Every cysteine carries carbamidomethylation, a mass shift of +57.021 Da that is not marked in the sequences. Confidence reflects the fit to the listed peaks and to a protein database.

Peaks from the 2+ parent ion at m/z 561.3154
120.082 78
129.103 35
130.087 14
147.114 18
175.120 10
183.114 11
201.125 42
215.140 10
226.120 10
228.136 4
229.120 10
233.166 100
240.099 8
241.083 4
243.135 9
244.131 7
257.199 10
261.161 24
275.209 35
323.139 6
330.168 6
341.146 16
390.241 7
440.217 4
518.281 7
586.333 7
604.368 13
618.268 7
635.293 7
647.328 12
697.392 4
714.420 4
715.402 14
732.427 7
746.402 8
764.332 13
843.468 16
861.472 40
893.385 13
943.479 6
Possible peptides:
1. FLEQTLDKK, 99%
Mods: none
Chemical formula: C51H84N12O16
Intensity explained: 76%
Protein match: Integrator complex subunit 4 (INTS4, Q96HW7)
Residues: 316-324
Taxon: Homo sapiens
Precursor neutral mass: 1120.616 Da
Residues the ladder does not order: F1-L2, T5-L6
Explained peaks: {"120.082": "F immonium", "129.103": "y1-H2O+", "130.087": "y1-NH3+", "147.114": "y1+", "201.125": "internal LD-CO", "215.140": "internal TL", "229.120": "internal LD", "233.166": "a2+", "243.135": "internal LE", "244.131": "internal DK", "257.199": "y2-H2O+", "261.161": "b2+", "275.209": "y2+", "330.168": "internal TLD", "390.241": "y3+", "604.368": "y5+", "714.420": "y6-H2O+", "715.402": "y6-NH3+", "732.427": "y6+", "843.468": "y7-H2O+", "861.472": "y7+"}

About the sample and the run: The sample originates from Homo sapiens. Precursors were fragmented using HCD.